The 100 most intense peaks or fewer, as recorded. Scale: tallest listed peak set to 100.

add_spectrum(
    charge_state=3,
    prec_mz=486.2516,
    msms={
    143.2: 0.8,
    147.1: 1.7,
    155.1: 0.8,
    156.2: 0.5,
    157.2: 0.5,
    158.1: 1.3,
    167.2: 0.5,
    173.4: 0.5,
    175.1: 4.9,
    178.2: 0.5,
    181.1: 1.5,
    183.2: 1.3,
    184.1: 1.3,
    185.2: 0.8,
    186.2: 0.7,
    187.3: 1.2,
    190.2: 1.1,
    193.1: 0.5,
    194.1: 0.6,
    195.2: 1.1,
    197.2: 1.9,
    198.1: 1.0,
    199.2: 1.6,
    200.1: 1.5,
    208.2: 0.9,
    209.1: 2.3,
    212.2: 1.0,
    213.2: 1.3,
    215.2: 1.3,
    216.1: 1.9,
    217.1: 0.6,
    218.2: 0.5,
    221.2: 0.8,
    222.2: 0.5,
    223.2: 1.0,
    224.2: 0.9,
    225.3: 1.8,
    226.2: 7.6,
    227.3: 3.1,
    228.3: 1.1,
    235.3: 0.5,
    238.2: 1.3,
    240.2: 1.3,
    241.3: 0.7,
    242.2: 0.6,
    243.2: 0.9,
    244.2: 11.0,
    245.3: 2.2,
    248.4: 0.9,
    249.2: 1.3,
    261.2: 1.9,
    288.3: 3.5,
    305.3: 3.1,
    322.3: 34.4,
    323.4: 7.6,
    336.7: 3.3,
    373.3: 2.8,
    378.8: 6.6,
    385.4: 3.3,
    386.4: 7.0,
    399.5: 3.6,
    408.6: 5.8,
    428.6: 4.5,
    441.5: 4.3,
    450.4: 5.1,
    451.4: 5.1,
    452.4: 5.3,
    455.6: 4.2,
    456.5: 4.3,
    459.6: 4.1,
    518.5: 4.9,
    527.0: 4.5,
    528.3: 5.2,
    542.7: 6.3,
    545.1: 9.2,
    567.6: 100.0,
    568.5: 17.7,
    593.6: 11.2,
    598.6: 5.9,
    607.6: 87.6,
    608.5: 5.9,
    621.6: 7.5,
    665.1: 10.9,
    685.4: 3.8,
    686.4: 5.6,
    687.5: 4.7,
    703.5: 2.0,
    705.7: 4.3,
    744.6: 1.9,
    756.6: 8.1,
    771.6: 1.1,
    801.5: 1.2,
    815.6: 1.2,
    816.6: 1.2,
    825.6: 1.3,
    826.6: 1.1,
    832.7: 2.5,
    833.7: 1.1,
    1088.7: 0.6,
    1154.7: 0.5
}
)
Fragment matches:
y2-H2O	226.2
y2	244.2
y6++	386.4
b10++	607.6
b6	686.4
Possible sequences:
1) RESPSEERLEPK [high, 95%]
Modified residues: none
Formula: C60H101N19O23
Calculated mass: 1455.7318 Da
Error: +0.8 ppm
Residues whose order the peaks leave open: R1-E6, E7-E10, P11-K12

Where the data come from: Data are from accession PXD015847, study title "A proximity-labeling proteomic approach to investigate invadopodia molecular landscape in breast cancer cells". In terms of species, the sample is from Homo sapiens. enzyme=trypsin. The instrument was LTQ Orbitrap Velos. The fragment scans are low resolution (about ±0.5 m/z).